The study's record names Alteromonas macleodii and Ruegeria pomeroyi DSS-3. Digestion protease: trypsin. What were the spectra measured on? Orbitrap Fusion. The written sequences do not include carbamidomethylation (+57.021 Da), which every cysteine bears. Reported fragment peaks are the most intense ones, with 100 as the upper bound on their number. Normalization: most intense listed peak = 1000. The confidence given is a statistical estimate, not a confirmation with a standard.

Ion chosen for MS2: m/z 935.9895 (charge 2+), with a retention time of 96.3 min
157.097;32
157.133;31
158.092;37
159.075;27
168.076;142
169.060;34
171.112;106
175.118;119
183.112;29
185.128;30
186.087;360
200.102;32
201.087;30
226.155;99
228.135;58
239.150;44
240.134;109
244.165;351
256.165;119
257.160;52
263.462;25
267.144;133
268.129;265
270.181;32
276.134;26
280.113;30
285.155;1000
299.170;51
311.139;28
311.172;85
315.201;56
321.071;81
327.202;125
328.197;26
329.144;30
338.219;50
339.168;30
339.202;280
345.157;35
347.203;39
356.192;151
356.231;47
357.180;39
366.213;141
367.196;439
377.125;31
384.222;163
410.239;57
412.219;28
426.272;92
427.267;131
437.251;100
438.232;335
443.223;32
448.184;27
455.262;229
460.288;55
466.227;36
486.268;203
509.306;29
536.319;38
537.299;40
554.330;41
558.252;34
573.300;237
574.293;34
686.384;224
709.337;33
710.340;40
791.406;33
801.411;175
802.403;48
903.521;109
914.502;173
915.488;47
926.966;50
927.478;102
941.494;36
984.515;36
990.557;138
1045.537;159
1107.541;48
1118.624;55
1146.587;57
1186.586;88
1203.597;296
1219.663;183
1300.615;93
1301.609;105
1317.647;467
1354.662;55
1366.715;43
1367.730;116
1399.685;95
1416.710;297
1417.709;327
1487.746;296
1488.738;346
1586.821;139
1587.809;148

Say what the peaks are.
244.17 is y2 +PK, 315.20 is y3 +A, 486.27 is y5 +GN, 573.30 is y6 +S, 686.38 is y7 +L, 801.41 is y8 +D, 914.50 is y9 +L, 1045.54 is y10 +M, 1146.59 is y11 +T, 1203.60 is y12 +G, 1317.65 is y13 +N, 1416.71 is y14 +V, 1487.75 is y15 +A, 1586.82 is y16 +V, 186.09 is b2 +QG, 285.16 is b3 +V, 384.22 is b4 +V, 455.26 is b5 +A, 554.33 is b6 +V, 226.16 is y2-H2O, 412.22 is y4-NH3, 1186.59 is y12-NH3, 1300.62 is y13-NH3, 1399.69 is y14-NH3, 168.08 is b2-H2O, 169.06 is b2-NH3, 267.14 is b3-H2O, 268.13 is b3-NH3, 366.21 is b4-H2O, 367.20 is b4-NH3, 437.25 is b5-H2O, 438.23 is b5-NH3, 536.32 is b6-H2O, 537.30 is b6-NH3, 158.09 is a2, 257.16 is a3, 356.23 is a4, 427.27 is a5, 927.48 is precursor-NH3++, 157.10 is GV internal, 159.08 is GT internal, 171.11 is VA internal, 256.17 is GVV internal, 270.18 is VVA internal, 327.20 is GVVA internal, 1301.61 is y13-NH3 isotope, 1417.71 is y14 isotope, 1488.74 is y15 isotope

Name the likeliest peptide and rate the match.
QGVVAVNGTMLDLSGNAPK (99%)

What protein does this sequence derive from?
Metallo-beta-lactamase family protein (SPO2760, Q5LPT9, Ruegeria pomeroyi), residues 411 to 429.

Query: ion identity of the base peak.
At m/z 285.155 the ion is b3, which denotes the first 3 residues (QGV), charge 1+.